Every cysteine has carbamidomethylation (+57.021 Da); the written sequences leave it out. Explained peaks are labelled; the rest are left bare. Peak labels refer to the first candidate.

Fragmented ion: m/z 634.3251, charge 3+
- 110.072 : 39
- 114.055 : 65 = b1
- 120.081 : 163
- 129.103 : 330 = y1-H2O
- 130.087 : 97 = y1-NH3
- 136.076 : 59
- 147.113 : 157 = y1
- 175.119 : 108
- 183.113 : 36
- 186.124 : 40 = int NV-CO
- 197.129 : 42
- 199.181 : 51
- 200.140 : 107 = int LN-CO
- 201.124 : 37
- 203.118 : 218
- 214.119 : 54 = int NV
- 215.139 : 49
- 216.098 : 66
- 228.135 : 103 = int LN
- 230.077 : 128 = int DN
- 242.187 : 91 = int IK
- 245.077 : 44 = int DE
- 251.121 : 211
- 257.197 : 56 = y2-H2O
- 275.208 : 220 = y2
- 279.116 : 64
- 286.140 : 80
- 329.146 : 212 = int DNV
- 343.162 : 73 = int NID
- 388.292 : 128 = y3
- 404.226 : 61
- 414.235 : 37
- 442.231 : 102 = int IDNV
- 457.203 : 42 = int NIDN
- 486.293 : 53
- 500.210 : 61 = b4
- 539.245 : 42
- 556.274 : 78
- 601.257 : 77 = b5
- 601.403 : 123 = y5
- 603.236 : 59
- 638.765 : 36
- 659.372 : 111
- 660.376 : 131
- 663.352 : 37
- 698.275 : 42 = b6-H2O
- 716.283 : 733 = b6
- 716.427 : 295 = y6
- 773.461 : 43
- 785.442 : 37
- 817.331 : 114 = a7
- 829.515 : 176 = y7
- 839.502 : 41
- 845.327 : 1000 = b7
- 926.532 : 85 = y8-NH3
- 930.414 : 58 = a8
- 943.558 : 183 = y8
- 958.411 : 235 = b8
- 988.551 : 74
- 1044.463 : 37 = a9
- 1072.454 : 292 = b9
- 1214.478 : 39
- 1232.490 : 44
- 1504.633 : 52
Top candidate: (ac)-ADRDTDELNIDNVIKK
Confidence: very strong
Lower-ranked matches: none close
Mods: acetylation on the N-terminus
Calculated monoisotopic mass: 1899.9538 Da
Share of listed intensity explained: 72%
Bond coverage: 12 of 15

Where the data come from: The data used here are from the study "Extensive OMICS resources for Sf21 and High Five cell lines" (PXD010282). The study's record names Spodoptera frugiperda and Trichoplusia ni. Recorded for this sample: strain: Sf21; material: cells; extract: tryptic peptides, high pH reversed-phase prefractionated; method: MaxQuant Andromeda peak list, HCD FTMS. The sample was digested using trypsin. Multiply charged fragments may be listed at their singly charged m/z, since the data were charge-deconvoluted.